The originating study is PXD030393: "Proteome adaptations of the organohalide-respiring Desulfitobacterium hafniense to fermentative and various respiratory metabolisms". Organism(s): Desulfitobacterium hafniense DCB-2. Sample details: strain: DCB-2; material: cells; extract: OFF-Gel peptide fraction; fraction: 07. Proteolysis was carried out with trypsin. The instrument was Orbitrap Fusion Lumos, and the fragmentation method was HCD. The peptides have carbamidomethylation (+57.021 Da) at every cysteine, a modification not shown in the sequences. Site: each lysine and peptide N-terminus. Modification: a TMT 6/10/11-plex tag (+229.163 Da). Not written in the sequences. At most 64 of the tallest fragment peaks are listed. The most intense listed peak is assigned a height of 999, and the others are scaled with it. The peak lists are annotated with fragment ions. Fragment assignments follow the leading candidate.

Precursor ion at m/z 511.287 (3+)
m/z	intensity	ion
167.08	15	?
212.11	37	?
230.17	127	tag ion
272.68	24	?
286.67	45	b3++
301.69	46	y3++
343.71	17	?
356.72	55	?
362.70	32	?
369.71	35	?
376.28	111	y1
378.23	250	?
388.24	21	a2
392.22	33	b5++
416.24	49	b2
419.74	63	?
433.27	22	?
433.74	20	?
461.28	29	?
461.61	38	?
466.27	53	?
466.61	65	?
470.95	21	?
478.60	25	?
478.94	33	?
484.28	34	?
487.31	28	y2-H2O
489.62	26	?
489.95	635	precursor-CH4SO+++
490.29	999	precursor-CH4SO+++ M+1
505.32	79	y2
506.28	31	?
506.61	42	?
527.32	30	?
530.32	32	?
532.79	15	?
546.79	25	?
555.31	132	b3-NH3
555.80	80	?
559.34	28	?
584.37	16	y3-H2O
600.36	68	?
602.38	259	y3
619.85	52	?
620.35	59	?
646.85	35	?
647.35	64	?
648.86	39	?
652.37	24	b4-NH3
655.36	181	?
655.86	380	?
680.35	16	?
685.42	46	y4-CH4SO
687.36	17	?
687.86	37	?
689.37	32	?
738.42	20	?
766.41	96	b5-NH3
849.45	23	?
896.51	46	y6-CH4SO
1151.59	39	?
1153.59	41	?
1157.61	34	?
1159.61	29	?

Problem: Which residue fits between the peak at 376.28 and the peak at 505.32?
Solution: Between the peaks lies a gap of 129.04, matching glutamate (E), for which the residue mass is 129.04.

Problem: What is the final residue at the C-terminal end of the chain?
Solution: Lysine [K].

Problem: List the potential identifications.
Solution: GERPNM[+15.9949]PEK
Estimated probability: 99%
Alternatives: none found

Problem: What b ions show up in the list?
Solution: b2, b3 and b5.

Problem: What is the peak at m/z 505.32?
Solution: That peak, m/z 505.32, is y2: the last 2 residues (EK), charge 1+.

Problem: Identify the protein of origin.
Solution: XkdN-like protein (Dhaf_4806, B8FZ49), residues 10 to 18.

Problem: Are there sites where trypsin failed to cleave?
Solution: No, none.